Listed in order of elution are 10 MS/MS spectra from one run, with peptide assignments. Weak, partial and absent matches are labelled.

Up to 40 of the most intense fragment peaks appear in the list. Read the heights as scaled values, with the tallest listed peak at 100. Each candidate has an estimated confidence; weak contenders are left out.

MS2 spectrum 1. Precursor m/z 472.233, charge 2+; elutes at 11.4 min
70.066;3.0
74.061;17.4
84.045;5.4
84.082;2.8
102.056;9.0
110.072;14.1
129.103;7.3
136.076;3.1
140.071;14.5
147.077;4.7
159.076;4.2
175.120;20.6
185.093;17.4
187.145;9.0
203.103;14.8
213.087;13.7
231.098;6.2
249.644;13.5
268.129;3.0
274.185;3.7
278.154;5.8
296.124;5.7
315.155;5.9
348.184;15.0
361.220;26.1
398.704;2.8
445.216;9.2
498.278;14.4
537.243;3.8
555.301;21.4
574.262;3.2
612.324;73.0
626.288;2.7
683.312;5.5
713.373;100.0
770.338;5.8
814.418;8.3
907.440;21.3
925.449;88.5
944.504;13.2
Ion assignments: [(74.061, "imm(T)"), (84.045, "imm(E-H2O)"), (102.056, "a1"), (110.072, "imm(H)"), (159.076, "int TG"), (175.120, "y1"), (203.103, "a2"), (213.087, "b2-H2O"), (231.098, "b2"), (249.644, "y4++"), (274.185, "y2"), (278.154, "y5++"), (348.184, "y7-H2O++"), (361.220, "y3"), (398.704, "y8-H2O++"), (498.278, "y4"), (555.301, "y5"), (612.324, "y6"), (713.373, "y7"), (814.418, "y8")]
Putative peptide: ETTGGHSVR, probability 99%
Formula: C37H62N14O15
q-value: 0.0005
Source protein: Dual E2 ubiquitin-conjugating enzyme/E3 ubiquitin-protein ligase BIRC6 (BIRC6, Q9NR09)
Taxon: Homo sapiens

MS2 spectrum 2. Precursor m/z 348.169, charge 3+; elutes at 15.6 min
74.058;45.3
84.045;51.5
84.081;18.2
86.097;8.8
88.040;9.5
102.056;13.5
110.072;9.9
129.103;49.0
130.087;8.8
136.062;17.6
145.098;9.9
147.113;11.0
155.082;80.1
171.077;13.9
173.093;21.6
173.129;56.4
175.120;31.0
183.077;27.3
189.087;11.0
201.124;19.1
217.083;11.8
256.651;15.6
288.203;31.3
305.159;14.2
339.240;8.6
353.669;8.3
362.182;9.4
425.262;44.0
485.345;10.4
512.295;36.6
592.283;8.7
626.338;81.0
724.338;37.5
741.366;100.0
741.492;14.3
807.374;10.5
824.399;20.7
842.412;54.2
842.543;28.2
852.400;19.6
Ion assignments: [(84.045, "imm(E-H2O)"), (86.097, "imm(L/I)"), (88.040, "imm(D)"), (102.056, "a1"), (110.072, "imm(H)"), (173.093, "a2"), (175.120, "y1"), (183.077, "b2-H2O"), (189.087, "int TD-CO"), (217.083, "int TD"), (256.651, "y4++"), (288.203, "y2"), (305.159, "y5-NH3++"), (362.182, "y6-H2O++"), (425.262, "y3"), (512.295, "y4"), (626.338, "y5"), (724.338, "y6-NH3"), (741.366, "y6"), (824.399, "y7-H2O"), (842.412, "y7")]
Putative peptide: EATDNSHLR, probability 99%
Formula: C41H67N15O17
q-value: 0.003
Source protein: Squalene monooxygenase (SQLE, Q14534)
Taxon: Homo sapiens

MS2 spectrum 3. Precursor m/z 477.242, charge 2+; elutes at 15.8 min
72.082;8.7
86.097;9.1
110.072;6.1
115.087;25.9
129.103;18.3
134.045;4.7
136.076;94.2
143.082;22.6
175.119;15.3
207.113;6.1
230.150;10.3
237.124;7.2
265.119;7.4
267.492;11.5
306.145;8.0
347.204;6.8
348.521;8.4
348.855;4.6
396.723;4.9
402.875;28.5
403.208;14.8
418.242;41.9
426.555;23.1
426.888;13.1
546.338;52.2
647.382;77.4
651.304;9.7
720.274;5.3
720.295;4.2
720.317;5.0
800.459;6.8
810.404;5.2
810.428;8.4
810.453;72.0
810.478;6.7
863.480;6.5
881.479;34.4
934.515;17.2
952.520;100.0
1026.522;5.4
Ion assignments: -
Putative peptide: unidentified
Some peaks fit a peptide that may have been co-isolated: AAYTKATAR/2 at m/z 476.76, with b2 143.082, y1 175.119, b3 306.145, y3 347.204, y4 418.242, y5 546.338, y6 647.382, y8 881.479

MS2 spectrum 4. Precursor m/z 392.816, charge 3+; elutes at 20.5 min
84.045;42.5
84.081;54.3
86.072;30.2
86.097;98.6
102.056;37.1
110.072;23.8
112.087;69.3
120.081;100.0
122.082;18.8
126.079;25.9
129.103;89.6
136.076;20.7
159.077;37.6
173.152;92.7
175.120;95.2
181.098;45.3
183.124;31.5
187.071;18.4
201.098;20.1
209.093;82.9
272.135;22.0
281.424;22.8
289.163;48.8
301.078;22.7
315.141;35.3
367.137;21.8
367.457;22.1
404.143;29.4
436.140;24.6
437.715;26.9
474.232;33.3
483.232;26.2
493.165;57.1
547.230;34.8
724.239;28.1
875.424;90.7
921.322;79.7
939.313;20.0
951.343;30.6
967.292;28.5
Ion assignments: -
Putative peptide: unassigned

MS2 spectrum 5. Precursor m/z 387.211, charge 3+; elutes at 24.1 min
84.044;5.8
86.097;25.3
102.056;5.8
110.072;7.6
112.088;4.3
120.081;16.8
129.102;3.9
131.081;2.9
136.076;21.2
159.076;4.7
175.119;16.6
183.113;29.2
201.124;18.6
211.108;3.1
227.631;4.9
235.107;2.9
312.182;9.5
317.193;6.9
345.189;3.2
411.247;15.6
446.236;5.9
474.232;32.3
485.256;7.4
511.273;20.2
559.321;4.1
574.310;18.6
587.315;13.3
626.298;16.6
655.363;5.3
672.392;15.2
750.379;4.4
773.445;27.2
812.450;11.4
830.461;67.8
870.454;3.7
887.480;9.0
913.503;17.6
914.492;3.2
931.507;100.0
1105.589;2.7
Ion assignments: [(84.044, "imm(E-H2O)"), (86.097, "imm(L/I)"), (102.056, "a1"), (112.088, "imm(R-NH3)"), (131.081, "int TG-CO"), (159.076, "int TG"), (175.119, "y1"), (201.124, "a2"), (211.108, "b2-H2O"), (485.256, "y4-NH3"), (655.363, "y6-NH3"), (672.392, "y6"), (773.445, "y7"), (812.450, "y8-H2O"), (830.461, "y8"), (913.503, "y9-H2O"), (931.507, "y9")]
Putative peptide: EVTGTGLGRNR, probability 99%
Formula: C46H82N18O17
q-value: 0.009
Source protein: Protein ELYS (AHCTF1, Q8WYP5)
Taxon: Homo sapiens

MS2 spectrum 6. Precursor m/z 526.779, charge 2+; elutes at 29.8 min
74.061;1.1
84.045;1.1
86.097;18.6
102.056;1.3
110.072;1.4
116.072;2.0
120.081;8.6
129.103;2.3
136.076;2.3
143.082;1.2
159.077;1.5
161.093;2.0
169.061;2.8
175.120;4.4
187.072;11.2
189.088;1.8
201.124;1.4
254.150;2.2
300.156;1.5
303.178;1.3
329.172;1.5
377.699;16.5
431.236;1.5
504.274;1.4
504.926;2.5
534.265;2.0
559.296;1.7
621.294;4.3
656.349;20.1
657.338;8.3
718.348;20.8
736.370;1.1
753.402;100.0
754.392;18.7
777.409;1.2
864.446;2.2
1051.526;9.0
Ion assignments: [(84.045, "imm(E-H2O)"), (86.097, "imm(L/I)"), (102.056, "a1"), (159.077, "a2"), (169.061, "b2-H2O"), (175.120, "y1"), (187.072, "b2"), (300.156, "b3"), (303.178, "y2"), (431.236, "y3"), (559.296, "y4"), (656.349, "y5"), (736.370, "y6-NH3"), (753.402, "y6")]
Putative peptide: EGIPPQQQR, probability 98%
Formula: C44H73N15O15
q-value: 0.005
Source protein: Ubiquitin-like protein NEDD8 (NEDD8, Q15843)
Taxon: Homo sapiens

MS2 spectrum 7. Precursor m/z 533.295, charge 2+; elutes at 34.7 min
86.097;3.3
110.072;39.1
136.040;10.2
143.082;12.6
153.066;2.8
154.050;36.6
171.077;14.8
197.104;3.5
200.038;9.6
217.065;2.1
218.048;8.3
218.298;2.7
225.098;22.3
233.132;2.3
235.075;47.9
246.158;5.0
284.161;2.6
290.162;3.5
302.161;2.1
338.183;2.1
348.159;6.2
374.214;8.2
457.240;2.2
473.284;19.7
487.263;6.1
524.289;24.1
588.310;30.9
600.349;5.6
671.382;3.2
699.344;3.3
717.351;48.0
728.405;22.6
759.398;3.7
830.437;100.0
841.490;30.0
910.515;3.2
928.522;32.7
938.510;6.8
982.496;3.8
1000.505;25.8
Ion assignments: [(86.097, "imm(L/I)"), (110.072, "imm(H)"), (197.104, "a2"), (225.098, "b2"), (338.183, "b3"), (487.263, "y5"), (524.289, "prec-H2O++"), (600.349, "y6"), (671.382, "y7"), (728.405, "y8"), (841.490, "y9"), (910.515, "y10-H2O"), (928.522, "y10")]
Putative peptide: HSIGALGPTGR, probability 99%
Formula: C45H76N16O14
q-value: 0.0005
Source protein: Serine palmitoyltransferase 2 (SPTLC2, O15270)
Taxon: Homo sapiens
Likely co-fragmented peptide: SM[+15.9949]LEDVQRA/2 at m/z 532.76, with b2 235.075, y2 246.158, b3 348.159, y3 374.214, y4 473.284, y5 588.310, y6 717.351, y7 830.437

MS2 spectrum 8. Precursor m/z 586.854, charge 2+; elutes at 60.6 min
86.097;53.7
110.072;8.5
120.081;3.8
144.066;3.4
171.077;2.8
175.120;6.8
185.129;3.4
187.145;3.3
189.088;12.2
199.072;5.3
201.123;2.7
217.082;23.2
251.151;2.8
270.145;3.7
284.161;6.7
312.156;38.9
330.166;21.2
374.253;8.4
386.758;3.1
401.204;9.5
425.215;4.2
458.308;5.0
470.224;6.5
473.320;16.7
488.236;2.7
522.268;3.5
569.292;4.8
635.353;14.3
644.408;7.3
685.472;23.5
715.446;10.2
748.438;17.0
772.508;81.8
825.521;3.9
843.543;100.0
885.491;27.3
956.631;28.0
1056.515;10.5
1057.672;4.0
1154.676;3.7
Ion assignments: [(86.097, "imm(L/I)"), (185.129, "int IA"), (189.088, "a2"), (199.072, "b2-H2O"), (217.082, "b2"), (312.156, "b3-H2O"), (330.166, "b3"), (374.253, "y3"), (386.758, "y7++"), (401.204, "b4"), (470.224, "b5-H2O"), (473.320, "y4"), (488.236, "b5"), (569.292, "b6-H2O"), (685.472, "y6"), (772.508, "y7"), (843.543, "y8"), (956.631, "y9"), (1057.672, "y10")]
Putative peptide: DTIASVLVARK, probability 99%
Formula: C51H93N15O16
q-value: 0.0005
Source protein: Sodium/potassium/calcium exchanger 5 (SLC24A5, Q71RS6)
Taxon: Homo sapiens
Likely co-fragmented peptide: STVHLIEFAR/2 at m/z 586.83, with y1 175.120, b4 425.215, y4 522.268, y5 635.353, y6 748.438, y7 885.491

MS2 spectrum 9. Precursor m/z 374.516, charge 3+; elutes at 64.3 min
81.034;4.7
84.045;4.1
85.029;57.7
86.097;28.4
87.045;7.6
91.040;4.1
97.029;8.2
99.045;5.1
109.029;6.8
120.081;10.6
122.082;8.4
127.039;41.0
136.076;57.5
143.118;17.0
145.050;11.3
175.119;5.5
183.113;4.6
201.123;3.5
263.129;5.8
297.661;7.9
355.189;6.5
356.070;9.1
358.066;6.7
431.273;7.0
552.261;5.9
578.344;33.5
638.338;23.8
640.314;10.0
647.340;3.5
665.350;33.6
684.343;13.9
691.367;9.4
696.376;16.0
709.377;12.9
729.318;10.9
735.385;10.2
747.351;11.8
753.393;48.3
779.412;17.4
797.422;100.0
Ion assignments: -
Putative peptide: unknown

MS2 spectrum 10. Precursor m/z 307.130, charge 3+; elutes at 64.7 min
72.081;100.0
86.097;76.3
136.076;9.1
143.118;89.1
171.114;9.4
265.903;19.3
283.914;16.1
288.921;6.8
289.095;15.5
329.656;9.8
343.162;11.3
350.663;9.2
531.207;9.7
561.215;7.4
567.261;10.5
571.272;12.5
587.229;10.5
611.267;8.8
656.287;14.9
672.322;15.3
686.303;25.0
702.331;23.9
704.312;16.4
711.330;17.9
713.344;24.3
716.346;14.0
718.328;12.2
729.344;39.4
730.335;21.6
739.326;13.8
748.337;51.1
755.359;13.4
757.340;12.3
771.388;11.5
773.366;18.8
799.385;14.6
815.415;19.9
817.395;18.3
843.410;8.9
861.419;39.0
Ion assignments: -
Putative peptide: unknown

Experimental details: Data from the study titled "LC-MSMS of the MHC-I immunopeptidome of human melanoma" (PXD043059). The sample is from Homo sapiens. The sample: extract: MHC class I immunoprecipitated peptides. Data were acquired on peptides that had not been treated with a protease. MS used: orbitrap.